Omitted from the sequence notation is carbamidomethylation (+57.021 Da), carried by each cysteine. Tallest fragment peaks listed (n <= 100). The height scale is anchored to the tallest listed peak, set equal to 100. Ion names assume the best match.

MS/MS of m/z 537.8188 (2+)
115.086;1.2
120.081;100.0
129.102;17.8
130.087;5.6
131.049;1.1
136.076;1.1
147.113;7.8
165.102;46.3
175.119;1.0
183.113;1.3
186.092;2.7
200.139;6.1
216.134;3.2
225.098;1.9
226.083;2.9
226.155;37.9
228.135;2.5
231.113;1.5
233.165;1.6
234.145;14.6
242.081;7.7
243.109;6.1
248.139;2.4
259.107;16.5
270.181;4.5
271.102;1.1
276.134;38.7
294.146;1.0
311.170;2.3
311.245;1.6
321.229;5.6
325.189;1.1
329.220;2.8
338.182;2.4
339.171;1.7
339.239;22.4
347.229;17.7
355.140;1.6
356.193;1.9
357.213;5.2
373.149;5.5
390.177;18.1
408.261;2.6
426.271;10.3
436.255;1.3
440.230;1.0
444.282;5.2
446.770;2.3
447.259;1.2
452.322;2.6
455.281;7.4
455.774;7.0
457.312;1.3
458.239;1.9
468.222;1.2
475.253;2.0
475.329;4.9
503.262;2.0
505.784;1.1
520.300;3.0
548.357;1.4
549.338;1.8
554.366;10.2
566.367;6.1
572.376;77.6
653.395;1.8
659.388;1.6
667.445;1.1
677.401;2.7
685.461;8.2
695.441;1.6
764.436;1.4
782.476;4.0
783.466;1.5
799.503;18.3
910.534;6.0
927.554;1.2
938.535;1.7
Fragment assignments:
147.11  y1 +K
234.15  y2 +S
347.23  y3 +L
572.38  y5 +PK
685.46  y6 +I
799.50  y7 +N
927.55  y8 +Q
276.13  b2 +FQ
390.18  b3 +N
503.26  b4 +I
129.10  y1-H2O
130.09  y1-NH3
216.13  y2-H2O
329.22  y3-H2O
457.31  y4-H2O
554.37  y5-H2O
667.45  y6-H2O
782.48  y7-NH3
910.53  y8-NH3
455.28  y8-H2O^2
455.77  y8-NH3^2
259.11  b2-NH3
373.15  b3-NH3
356.19  b6-NH3^2
248.14  a2
200.14  int(NI-CO)
226.16  int(PK)
228.14  int(NI)
243.11  int(QN)
325.19  int(NIP)
339.24  int(IPK)
426.27  int(PKLS)
452.32  int(IPKL)
120.08  imm(F)
Candidate peptides:
* FQNIPKLSK	0.99
Error: -0.3 ppm | Intensity explained: 77% | Bonds covered: 7 of 8 | Observed mass: 1073.623 Da | Residues whose order the peaks leave open: P5-K6

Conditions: Sample details: run type: standard. Fragmentation was carried out by HCD. Source: synthetic peptides.